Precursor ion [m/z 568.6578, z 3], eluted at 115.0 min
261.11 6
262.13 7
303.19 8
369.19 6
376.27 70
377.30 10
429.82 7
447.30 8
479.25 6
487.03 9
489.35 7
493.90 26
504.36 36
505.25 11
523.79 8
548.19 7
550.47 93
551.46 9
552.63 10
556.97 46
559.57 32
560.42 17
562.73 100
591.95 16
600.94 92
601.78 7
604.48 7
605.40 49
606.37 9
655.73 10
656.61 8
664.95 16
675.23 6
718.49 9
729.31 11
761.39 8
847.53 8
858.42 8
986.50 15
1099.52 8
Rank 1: [TMT6plex]-EQELEQLTQK[TMT6plex]
How sure: 99%
PTMs: a TMT 6/10/11-plex tag on the N-terminus and a TMT 6/10/11-plex tag on K10
Elemental formula: C68[13C]8H128N16[15N]2O25
Error: +0.5 ppm
Cleavages seen: 6 of 9
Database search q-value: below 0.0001
From protein: EF-hand calcium-binding domain-containing protein 4B (CRACR2A, Q9BSW2)
Matched peaks:
y1 376.27
y2 504.36
y3 605.40
y3^2 303.19
y4 718.49
b4 729.31
b5 858.42
b5^2 429.82
b6 986.50
b6^2 493.90
b7 1099.52
b7^2 550.47
b8^2 600.94
b9^2 664.95
y6-18^2 479.25
b8-18^2 591.95
precursor-18^3 562.73
y1 13C 377.30
y2 13C 505.25
y3 13C 606.37

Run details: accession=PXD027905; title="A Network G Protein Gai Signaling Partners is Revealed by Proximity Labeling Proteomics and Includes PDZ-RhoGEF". Source organism: Homo sapiens. Digestion: trypsin. Note that the data were acquired on Orbitrap Fusion with CID fragmentation. Fragment tolerance: 0.5 m/z.